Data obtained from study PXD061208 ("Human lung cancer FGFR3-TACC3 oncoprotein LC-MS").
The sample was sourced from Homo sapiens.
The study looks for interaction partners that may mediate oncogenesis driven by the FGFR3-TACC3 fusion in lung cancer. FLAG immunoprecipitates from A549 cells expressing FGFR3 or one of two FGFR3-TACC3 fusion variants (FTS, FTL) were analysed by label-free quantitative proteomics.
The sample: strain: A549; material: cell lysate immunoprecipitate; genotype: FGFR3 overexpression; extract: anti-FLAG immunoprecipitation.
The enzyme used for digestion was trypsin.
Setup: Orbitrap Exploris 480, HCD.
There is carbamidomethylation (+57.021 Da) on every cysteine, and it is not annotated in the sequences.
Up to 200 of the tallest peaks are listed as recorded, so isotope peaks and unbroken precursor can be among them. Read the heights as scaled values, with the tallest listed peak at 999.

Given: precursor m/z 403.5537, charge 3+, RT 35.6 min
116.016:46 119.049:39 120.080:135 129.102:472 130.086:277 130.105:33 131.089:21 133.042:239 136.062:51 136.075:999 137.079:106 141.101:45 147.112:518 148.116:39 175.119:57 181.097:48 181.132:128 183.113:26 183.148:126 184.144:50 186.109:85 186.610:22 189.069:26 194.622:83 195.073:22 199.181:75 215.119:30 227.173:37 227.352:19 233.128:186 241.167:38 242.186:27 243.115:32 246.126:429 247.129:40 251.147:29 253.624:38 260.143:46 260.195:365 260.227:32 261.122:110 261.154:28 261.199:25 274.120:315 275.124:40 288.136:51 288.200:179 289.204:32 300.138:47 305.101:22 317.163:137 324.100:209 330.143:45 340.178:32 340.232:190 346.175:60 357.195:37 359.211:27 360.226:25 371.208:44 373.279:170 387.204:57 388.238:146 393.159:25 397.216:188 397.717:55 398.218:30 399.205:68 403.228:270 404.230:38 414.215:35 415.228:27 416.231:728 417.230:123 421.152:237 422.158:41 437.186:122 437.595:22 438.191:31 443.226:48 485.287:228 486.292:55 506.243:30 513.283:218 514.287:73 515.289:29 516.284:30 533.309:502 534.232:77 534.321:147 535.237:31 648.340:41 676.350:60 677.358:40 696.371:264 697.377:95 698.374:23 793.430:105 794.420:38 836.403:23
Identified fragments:
147.112: y1 +K
260.195: y2 +I
373.279: y3 +I
533.309: y4 +C
696.371: y5 +Y
793.430: y6 +P
397.216: y6++
260.143: b2 +KM
317.163: b3 +G
416.231: b4 +V
513.283: b5 +P
676.350: b6 +Y
129.102: y1-H2O
130.086: y1-NH3
242.186: y2-H2O
516.284: y4-NH3
340.178: y5-NH3++
243.115: b2-NH3
300.138: b3-NH3
399.205: b4-NH3
388.238: a4
485.287: a5
189.069: int(MG)
199.181: int(II-CO)
227.173: int(II)
233.128: int(PY-CO)
246.126: int(CI-CO)
261.122: int(PY)
274.120: int(CI)
288.136: int(MGV)
324.100: int(YC)
387.204: int(CII)
421.152: int(PYC)
437.186: int(YCI)
534.232: int(PYCI)
133.042: imm C(cam)
136.075: imm Y
130.105: y1-H2O isotope
131.089: y1-NH3 isotope
137.079: imm Y isotope
148.116: y1 isotope
247.129: int(CI-CO) isotope
275.124: int(CI) isotope
397.717: y6++ isotope
398.218: y6++ 2nd isotope
417.230: b4 isotope
422.158: int(PYC) isotope
438.191: int(YCI) isotope
486.292: a5 isotope
514.287: b5 isotope
515.289: b5 2nd isotope
535.237: int(PYCI) isotope
677.358: b6 isotope
697.377: y5 isotope
698.374: y5 2nd isotope
Peptide: KMGVPYCIIK
Confidence: near certain
PTMs: only the fixed ones; Chemical formula: C55H93N13O13S2; Calculated mass: 1207.6457 Da; Error: -5.3 ppm; Cleavages seen: 8 of 9; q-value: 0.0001; Protein: Large ribosomal subunit protein eL8 (RPL7A, P62424); Protein positions: 176-185; Organism: Homo sapiens; Neutral mass: 1207.639 Da; Stretches of unproven order: K1-M2